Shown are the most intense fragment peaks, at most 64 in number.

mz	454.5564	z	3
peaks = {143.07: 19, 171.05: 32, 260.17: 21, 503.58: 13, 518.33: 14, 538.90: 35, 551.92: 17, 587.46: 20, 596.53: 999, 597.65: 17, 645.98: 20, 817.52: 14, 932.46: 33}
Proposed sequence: AVDAERETDDLK - fairly confident, 90%
Modified residues: none
Monoisotopic mass: 1360.6470 Da
Precursor error: +0.2 ppm
Intensity explained: 88%
From protein: Ribonuclease R (rnr, O32231)
Position in protein: 607-618
Species: Bacillus subtilis
Order not shown by the fragments: A1-V2, A4-D10, L11-K12
Peak identities:
171.05 → b2
260.17 → y2
538.90 → y9^2
587.46 → y10-18^2
596.53 → y10^2

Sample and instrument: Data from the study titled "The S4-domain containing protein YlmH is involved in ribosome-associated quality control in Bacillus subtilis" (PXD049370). Source species: Bacillus subtilis subsp. subtilis str. 168. Sample details: strain: 168; material: cells; medium: LB; extract: anti-FLAG affinity pull-down, in-gel tryptic digest. Enzymatic digestion was performed using trypsin. Run on Q Exactive Plus. The fragment scans are low resolution (about ±0.5 m/z).